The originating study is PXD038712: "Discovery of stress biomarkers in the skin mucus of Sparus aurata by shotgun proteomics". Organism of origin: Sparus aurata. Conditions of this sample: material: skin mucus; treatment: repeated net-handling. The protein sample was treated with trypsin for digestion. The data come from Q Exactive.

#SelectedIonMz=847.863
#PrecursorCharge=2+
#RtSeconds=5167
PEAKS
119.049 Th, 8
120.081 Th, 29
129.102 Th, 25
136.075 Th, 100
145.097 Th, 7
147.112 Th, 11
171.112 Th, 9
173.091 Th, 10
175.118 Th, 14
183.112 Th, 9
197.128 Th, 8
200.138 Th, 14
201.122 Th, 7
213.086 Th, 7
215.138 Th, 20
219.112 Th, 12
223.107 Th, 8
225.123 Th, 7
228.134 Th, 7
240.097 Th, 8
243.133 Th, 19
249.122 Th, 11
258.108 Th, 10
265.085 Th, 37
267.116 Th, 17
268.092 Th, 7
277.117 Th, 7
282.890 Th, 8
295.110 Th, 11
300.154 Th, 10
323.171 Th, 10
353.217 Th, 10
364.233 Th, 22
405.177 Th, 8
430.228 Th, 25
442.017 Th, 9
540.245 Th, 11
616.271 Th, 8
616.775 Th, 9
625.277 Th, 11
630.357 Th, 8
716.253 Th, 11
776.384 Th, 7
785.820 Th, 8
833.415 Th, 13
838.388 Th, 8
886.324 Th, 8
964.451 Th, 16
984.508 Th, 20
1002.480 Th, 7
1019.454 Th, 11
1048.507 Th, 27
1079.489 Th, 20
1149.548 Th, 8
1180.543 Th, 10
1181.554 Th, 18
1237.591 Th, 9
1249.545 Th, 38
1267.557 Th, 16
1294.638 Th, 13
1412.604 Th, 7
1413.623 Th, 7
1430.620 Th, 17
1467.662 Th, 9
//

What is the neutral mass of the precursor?
Mass (neutral) 1693.711 Da, computed as (m/z − 1.00728) × 2.

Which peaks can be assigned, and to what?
{"y2": 265.09, "b3": 364.23, "b7": 776.38, "b8": 833.42, "b9": 964.45, "b10": 1079.49, "b10^2": 540.25, "b12": 1267.56, "b13": 1430.62, "b12-H2O": 1249.55, "b12-H2O^2": 625.28, "b13-H2O": 1412.60, "Imm-Y": 136.08}

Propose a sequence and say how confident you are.
LLHPEGEGMDTSYMD
ID confidence: probable, 90%